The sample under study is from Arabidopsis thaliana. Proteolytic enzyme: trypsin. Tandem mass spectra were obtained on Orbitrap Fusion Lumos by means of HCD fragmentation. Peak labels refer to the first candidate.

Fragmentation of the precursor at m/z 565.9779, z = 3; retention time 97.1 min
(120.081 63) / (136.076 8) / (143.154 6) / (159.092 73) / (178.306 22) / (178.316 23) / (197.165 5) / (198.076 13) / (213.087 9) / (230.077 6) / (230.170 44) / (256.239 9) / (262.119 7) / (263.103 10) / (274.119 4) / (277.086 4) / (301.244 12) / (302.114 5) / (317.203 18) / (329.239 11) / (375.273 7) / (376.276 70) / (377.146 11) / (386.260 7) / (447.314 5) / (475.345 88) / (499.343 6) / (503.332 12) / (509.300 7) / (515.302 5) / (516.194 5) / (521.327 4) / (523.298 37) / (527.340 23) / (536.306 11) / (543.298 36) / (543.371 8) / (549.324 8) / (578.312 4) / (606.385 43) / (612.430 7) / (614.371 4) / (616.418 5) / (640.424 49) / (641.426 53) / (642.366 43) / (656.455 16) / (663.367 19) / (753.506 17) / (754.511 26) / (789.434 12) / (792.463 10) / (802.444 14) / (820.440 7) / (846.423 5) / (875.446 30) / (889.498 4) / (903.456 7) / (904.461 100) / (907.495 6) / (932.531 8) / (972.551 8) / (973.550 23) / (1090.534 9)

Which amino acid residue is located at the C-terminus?
K, lysine.

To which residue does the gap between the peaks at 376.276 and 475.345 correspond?
The interval measures 99.069 and matches valine (V), residue mass 99.068.

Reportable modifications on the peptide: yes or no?
Yes; a TMT 6/10/11-plex tag on the N-terminus and a TMT 6/10/11-plex tag on K10.

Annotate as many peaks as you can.
376.276 = y1 | 475.345 = y2 | 606.385 = y3 | 792.463 = y4 | 907.495 = y5 | 317.203 = b1 | 543.298 = b3 | 642.366 = b4 | 789.434 = b5 | 904.461 = b6 | 1090.534 = b7 | 386.260 = a2 | 515.302 = a3 | 614.371 = a4 | 263.103 = int(FD) | 274.119 = int(DW-CO) | 302.114 = int(DW) | 120.081 = immonium F | 159.092 = immonium W | 230.170 = tag ion

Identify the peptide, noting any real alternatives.
[TMT6plex]-SPEVFDWMVK[TMT6plex]
Reliability: secure

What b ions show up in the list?
b1, b3, b4, b5, b6 and b7.

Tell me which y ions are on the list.
y1, y2, y3, y4 and y5.